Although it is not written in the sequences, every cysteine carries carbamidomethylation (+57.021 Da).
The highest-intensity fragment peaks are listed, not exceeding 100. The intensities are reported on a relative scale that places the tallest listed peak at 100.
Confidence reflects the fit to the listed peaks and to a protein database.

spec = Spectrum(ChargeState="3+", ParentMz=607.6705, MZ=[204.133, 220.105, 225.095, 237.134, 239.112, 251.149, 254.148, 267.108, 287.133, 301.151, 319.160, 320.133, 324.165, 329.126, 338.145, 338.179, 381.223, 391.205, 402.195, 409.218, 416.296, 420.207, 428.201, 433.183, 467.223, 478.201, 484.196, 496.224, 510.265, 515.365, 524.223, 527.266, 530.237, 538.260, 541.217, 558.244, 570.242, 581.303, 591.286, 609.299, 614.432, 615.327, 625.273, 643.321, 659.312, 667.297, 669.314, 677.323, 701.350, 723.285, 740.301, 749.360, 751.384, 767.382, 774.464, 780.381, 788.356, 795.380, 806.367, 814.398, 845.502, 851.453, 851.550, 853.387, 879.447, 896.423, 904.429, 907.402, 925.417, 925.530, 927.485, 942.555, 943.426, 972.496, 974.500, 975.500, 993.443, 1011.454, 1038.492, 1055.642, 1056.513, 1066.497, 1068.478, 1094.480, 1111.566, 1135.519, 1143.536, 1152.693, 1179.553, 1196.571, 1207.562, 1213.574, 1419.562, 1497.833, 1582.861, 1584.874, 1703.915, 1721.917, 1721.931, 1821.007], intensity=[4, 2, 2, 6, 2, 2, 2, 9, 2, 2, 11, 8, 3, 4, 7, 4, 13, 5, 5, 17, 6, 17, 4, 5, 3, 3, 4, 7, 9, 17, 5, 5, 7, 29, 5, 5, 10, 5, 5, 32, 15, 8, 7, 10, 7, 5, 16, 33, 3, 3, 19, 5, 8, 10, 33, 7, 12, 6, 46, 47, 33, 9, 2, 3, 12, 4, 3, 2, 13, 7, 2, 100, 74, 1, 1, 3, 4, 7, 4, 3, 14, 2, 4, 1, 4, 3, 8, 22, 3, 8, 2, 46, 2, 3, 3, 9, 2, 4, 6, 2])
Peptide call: VHSCGKPIPACVVLKR (prob. 0.99)
Mods: only the fixed ones | Elemental formula: C79H137N25O20S2 | Share of listed intensity explained: 33% | Order not shown by the fragments: L14-R16
Assignments:
237.134,b2
324.165,b3
329.126,internal PAC
416.296,y3
433.183,internal SCGK
484.196,b4
515.365,y4
527.266,internal PACVV
541.217,b5
614.432,y5
669.314,b6
751.384,b14-NH3²⁺
774.464,y6
845.502,y7
851.453,a8
879.447,b8
925.530,y8-NH3
942.555,y8
1055.642,y9
1152.693,y10
1207.562,b11
1497.833,y13
1584.874,y14
1703.915,y15-H2O
1721.931,y15

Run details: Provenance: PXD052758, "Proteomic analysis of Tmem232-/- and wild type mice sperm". The biological material was derived from Mus musculus. Sample conditions: material: sperm from caudal epididymis; time: 8 weeks old; multiplexed genotypes: Tmem232 knockout and wild type. Cleavage enzyme: trypsin. Instrument for these spectra: timsTOF Pro. Peaks come from MaxQuant's processed lists, in which most multiply charged fragments are given as 1+.